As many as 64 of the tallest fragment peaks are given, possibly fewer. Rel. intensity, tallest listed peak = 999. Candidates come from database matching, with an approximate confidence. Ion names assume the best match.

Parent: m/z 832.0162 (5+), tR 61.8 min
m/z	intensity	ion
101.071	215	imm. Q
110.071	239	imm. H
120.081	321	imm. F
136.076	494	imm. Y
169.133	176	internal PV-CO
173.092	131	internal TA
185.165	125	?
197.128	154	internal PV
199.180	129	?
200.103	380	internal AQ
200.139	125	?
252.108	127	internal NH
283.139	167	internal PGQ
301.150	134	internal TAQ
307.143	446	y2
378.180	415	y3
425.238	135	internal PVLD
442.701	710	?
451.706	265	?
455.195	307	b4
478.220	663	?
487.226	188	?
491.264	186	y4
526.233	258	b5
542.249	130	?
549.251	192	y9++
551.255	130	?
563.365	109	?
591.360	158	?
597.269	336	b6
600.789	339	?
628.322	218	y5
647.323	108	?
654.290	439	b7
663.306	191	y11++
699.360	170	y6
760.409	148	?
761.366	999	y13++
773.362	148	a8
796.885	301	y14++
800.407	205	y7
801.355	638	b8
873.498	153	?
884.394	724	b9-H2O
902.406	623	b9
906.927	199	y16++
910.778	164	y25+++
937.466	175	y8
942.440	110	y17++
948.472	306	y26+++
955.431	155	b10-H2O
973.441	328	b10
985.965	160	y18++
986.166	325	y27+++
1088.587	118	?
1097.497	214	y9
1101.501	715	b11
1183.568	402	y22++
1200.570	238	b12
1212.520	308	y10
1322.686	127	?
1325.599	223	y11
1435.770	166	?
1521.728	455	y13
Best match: PPMEAAGFTAQVIILNHPGQISAGYAPVLDC[Carbamidomethyl]HTAHIAC[Carbamidomethyl]K
ID confidence: high, 99%
PTMs: carbamidomethylation on C31 and carbamidomethylation on C38
Source protein: Elongation factor 1-alpha 1 (EEF1A1, P68104)
Protein's organism: Homo sapiens
Order taken from the database: P1-E4, L15-H17, P18-I21, G24-Y25, P27-V28, C38-K39

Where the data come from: Species sampled: Homo sapiens. Sample details: strain: HEK293; material: cells; extract: total proteome; method: SILAC labelling; fraction: 07. Fragmented by HCD.